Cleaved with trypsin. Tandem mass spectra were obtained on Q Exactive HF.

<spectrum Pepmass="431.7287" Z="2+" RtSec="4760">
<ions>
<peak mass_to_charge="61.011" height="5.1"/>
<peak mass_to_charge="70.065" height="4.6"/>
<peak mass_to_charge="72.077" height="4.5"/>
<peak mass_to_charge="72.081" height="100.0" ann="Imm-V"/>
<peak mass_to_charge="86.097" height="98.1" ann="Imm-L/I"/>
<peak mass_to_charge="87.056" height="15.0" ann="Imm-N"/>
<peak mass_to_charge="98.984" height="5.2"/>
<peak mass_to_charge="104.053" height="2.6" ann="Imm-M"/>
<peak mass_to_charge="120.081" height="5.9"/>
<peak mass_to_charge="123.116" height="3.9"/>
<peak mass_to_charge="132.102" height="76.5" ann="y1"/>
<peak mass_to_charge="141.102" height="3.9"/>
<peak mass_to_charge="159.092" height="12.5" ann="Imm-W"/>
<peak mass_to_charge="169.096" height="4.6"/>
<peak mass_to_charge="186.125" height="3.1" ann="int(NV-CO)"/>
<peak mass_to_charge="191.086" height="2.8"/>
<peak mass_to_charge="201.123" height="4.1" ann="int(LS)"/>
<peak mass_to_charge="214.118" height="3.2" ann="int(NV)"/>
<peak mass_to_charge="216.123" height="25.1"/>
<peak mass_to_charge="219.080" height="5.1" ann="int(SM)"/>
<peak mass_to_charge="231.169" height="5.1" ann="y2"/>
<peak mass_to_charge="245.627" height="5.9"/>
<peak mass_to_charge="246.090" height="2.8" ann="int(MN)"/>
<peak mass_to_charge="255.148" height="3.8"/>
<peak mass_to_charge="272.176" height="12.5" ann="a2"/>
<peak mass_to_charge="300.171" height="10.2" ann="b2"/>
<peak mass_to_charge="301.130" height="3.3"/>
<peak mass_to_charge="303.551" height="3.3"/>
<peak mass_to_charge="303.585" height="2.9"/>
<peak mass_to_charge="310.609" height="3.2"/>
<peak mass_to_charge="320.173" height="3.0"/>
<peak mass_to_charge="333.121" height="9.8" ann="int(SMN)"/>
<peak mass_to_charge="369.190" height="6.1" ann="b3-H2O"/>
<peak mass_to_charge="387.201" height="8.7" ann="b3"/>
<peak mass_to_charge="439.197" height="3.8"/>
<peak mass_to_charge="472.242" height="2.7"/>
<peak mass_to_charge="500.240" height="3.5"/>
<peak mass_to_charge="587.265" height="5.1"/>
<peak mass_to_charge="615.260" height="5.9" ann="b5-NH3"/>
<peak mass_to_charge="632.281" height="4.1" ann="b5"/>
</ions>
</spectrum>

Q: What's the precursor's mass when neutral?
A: The calculation (m/z − 1.00728) × 2 returns 861.443 Da.

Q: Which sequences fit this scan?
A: WLSMNVL
Certainty: high, 85%

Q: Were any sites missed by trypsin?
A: The peptide contains none.

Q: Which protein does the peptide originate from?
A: Glycine amidinotransferase, mitochondrial (GATM, Q2HJ74), residues 357 to 363 (shared; other genes: 1).